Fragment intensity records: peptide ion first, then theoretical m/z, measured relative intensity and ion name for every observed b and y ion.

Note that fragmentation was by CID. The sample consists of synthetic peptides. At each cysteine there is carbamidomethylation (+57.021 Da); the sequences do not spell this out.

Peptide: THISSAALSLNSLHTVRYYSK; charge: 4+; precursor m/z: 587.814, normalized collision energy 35
199.108 1 y3^2
234.145 2 y2
239.114 10 b2
272.485 1 y6^3
334.672 4 b7^2
352.198 5 b3
358.690 1 y5^2
391.214 4 b8^2
397.208 1 y3
408.224 2 y6^2
434.730 8 b9^2
439.230 2 b4
456.574 4 y11^3
458.748 3 y7^2
478.256 3 b14^3
491.272 4 b10^2
494.268 7 y12^3
511.939 6 b15^3
523.279 29 y13^3
526.262 3 b5
527.277 6 y8^2
544.962 8 b16^3
548.293 3 b11^2
560.271 9 y4
560.974 27 y14^3
597.299 5 b6
608.332 3 y16^3
627.336 16 y10^2
637.343 4 y17^3
648.351 5 b13^2
651.350 2 b18^3
666.353 19 y18^3
668.336 41 b7
684.357 68 y11^2
704.048 26 y19^3
705.704 4 b19^3
716.373 4 y5
734.715 9 b20^3
740.899 48 y12^2
749.734 3 y20^3
767.405 6 b15^2
781.420 14 b8
784.415 100 y13^2
815.441 2 y6
816.939 3 b16^2
840.957 14 y14^2
868.452 9 b9
876.476 9 y15^2
894.989 3 b17^2
911.994 3 y16^2
916.489 1 y7
955.510 9 y17^2
999.026 5 y18^2
1053.548 1 y8

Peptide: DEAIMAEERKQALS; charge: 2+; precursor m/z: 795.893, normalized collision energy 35
245.077 25 b2
290.171 2 y3
316.114 60 b3
416.238 1 y7^2
418.230 5 y4
429.198 27 b4
480.759 5 y8^2
516.278 8 y9^2
523.235 1 b9^2
546.325 9 y5
560.238 12 b5
581.798 20 y10^2
587.282 3 b10^2
631.276 17 b6
638.340 22 y11^2
651.311 38 b11^2
673.858 53 y12^2
686.830 25 b12^2
702.426 43 y6
738.380 100 y13^2
743.372 73 b13^2
760.318 37 b7
831.468 27 y7
889.361 8 b8
960.511 35 y8
1031.548 50 y9
1045.462 23 b9
1162.589 59 y10
1173.557 34 b10
1275.673 7 y11
1301.615 3 b11
1346.710 2 y12
1372.653 2 b12

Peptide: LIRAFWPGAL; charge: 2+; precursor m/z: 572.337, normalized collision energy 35
203.139 2 y2
227.175 2 b2
357.213 65 y4
383.277 2 b3
442.761 5 b7^2
454.314 2 b4
459.253 5 y8^2
471.271 5 b8^2
506.790 100 b9^2
515.795 7 y9^2
543.293 27 y5
601.382 16 b5
761.398 2 y7
787.461 91 b6
917.499 4 y8
941.536 5 b8
1012.573 4 b9
1030.583 2 y9

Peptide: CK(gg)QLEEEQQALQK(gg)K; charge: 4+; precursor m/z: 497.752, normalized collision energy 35
147.113 4 y1
173.108 4 y3^3
210.803 2 y4^3
259.158 16 y3^2
266.121 7 b3^2
277.168 2 y6^3
315.700 13 y4^2
322.663 16 b4^2
351.219 18 y5^2
362.868 2 y8^3
387.184 56 b5^2
389.251 22 y2
403.176 20 b2
405.882 24 y9^3
415.248 9 y6^2
448.897 9 y10^3
451.705 24 b6^2
479.277 98 y7^2
486.591 93 y11^3
516.227 38 b7^2
517.309 84 y3
529.278 9 y12^3
531.234 11 b3
543.799 16 y8^2
580.256 24 b8^2
608.320 53 y9^2
609.990 7 y13^3
614.632 18 b13^3
630.393 78 y4
644.318 96 b4
672.841 64 y10^2
679.804 100 b10^2
701.430 24 y5
729.383 18 y11^2
736.346 7 b11^2
773.361 9 b5
793.413 4 y12^2
800.375 7 b12^2
829.489 7 y6
902.404 2 b6

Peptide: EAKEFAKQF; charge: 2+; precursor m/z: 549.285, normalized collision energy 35
166.086 4 y1
201.087 2 b2
229.616 1 b4^2
294.145 34 y2
329.182 8 b3
402.716 12 b7^2
422.240 36 y3
449.245 98 y7^2
458.225 100 b4
466.745 56 b8^2
484.764 81 y8^2
493.277 21 y4
605.293 10 b5
640.345 34 y5
676.330 17 b6
769.388 31 y6
804.425 67 b7
897.483 7 y7
932.484 3 b8

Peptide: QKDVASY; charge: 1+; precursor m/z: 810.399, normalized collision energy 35
257.161 5 b2
269.113 2 y2
340.150 3 y3
372.188 11 b3
439.219 3 y4
471.256 32 b4
542.293 56 b5
554.246 8 y5
629.325 100 b6
682.341 8 y6